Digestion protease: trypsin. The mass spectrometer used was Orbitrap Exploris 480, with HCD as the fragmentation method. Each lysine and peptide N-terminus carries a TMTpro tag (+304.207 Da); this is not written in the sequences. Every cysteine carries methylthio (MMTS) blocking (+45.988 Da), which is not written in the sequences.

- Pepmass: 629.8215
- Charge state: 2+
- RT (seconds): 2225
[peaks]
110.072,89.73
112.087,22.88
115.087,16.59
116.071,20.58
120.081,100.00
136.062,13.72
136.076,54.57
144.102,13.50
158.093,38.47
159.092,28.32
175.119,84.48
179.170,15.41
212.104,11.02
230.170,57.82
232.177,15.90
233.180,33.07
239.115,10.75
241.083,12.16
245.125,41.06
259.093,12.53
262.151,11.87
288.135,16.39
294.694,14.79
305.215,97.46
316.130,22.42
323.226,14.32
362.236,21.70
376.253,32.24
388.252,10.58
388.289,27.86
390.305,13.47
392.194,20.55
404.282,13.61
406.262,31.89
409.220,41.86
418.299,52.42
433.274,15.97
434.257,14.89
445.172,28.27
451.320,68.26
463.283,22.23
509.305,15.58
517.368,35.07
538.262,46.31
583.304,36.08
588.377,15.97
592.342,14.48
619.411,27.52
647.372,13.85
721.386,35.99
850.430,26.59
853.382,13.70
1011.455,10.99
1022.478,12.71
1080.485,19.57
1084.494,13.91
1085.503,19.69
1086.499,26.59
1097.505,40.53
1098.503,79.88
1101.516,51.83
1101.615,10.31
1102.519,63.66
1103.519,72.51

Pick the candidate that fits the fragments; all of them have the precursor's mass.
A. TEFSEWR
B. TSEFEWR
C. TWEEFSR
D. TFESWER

C.

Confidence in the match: firm, 99%
Explained peaks:
immonium R-NH3: 112.09
immonium F: 120.08
y1-NH3: 158.09
immonium W: 159.09
y1: 175.12
y2-NH3: 245.13
y2: 262.15
whole tag: 305.22
y3-NH3: 392.19
b1: 406.26
y3: 409.22
internal WEE: 445.17
y4: 538.26
b2: 592.34
b3: 721.39
b4: 850.43
y6: 853.38